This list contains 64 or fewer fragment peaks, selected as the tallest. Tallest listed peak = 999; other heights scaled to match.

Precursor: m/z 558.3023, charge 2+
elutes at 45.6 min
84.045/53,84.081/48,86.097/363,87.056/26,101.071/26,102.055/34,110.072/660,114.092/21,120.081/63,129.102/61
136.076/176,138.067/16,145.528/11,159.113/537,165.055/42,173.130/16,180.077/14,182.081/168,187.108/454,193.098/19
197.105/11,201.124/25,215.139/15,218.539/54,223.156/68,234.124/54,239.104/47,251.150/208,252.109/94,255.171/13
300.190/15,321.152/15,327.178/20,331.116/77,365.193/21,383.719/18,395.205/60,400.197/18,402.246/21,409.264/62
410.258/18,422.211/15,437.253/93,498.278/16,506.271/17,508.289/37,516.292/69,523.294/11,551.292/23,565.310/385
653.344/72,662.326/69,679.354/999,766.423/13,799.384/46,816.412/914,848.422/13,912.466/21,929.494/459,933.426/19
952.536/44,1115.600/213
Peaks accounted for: y(1) +Y 182.08 | y(3) +GR 395.21 | y(4) +L 508.29 | y(5) +G 565.31 | y(6) +N 679.35 | y(7) +H 816.41 | y(8) +L 929.49 | b(2) +SV 187.11 | b(3) +L 300.19 | b(4) +H 437.25 | b(5) +N 551.29 | y(6)-NH3 662.33 | y(7)-NH3 799.38 | y(7)-NH3^2 400.20 | y(8)-NH3 912.47 | y(9)-NH3^2 506.27 | a(2) 159.11 | prec 1115.60 | int LH-CO 223.16 | int LH 251.15 | int HN 252.11 | int LHN 365.19 | L/I immonium 86.10 | N immonium 87.06 | H immonium 110.07 | Y immonium 136.08
Best match: SVLHNGLGRY
Match confidence: confident
PTMs: none
Molecular formula: C49H78N16O14
Theoretical neutral mass: 1114.5883 Da
Cleavages seen: 7 of 9
From protein: Large ribosomal subunit protein mL43 (MRPL43, Q8N983)
Taxon: Homo sapiens
Precursor neutral mass: 1114.590 Da
Order not shown by the fragments: S1-V2, G8-R9

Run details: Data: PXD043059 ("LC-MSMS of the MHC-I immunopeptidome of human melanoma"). Source species: Homo sapiens. Undigested sample; no protease applied. Spectra from orbitrap.